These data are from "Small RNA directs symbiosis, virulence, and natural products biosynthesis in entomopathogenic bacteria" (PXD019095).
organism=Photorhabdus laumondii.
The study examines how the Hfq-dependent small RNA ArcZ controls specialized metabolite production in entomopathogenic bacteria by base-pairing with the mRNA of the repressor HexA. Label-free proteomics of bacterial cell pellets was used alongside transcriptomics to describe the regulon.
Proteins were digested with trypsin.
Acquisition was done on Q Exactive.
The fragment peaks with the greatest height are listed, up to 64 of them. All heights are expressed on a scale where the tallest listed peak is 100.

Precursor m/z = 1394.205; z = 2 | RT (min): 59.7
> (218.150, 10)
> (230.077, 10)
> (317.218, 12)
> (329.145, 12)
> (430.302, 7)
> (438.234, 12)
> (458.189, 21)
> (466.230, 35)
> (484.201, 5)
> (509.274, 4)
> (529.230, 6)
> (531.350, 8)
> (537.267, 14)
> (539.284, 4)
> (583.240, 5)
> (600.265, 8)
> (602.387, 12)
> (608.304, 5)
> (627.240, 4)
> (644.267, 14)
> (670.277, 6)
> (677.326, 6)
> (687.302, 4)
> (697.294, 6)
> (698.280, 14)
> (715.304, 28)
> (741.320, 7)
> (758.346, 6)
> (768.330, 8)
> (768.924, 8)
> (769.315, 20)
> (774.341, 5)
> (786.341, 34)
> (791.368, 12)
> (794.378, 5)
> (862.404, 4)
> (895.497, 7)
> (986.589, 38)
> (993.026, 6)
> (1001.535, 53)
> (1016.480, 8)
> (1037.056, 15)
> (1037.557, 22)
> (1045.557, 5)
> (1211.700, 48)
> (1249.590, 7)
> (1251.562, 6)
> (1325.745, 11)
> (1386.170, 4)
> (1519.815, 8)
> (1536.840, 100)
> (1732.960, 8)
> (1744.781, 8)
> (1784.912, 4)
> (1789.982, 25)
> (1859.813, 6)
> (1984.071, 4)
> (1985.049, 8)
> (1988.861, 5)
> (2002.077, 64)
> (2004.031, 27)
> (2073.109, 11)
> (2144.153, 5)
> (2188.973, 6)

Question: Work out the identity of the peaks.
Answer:
- 218.150: y2 +AK
- 317.218: y3 +V
- 430.302: y4 +L
- 531.350: y5 +T
- 602.387: y6 +A
- 986.589: y10
- 1211.700: y12 +PQ
- 1325.745: y13 +N
- 1536.840: y15 +PN
- 768.924: y15(2+)
- 1732.960: y17 +PV
- 1789.982: y18 +G
- 895.497: y18(2+)
- 2002.077: y20 +PD
- 1001.535: y20(2+)
- 2073.109: y21 +A
- 1037.056: y21(2+)
- 2144.153: y22 +A
- 230.077: b2 +DN
- 329.145: b3 +V
- 458.189: b4 +E
- 644.267: b5 +W
- 715.304: b6 +A
- 786.341: b7 +A
- 1251.562: b12
- 1519.815: y15-NH3
- 1985.049: y20-NH3
- 993.026: y20-NH3(2+)
- 627.240: b5-NH3
- 697.294: b6-H2O
- 698.280: b6-NH3
- 768.330: b7-H2O
- 769.315: b7-NH3
- 687.302: a6
- 758.346: a7
- 466.230: int PDGPV
- 1037.557: y21(2+) M+1

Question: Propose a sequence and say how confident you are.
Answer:
1. DNVEWAAPDGPVPNNPQPSSIATLVAK (99%)
Looks chimeric with: KYPIVSIEDGLNESDWEGFAYQTK, charge 2, m/z 1395.18; its peaks: y4 539.284, b9 1045.557, y15 1744.781, y16 1859.813, y17 1988.861, y19 2188.973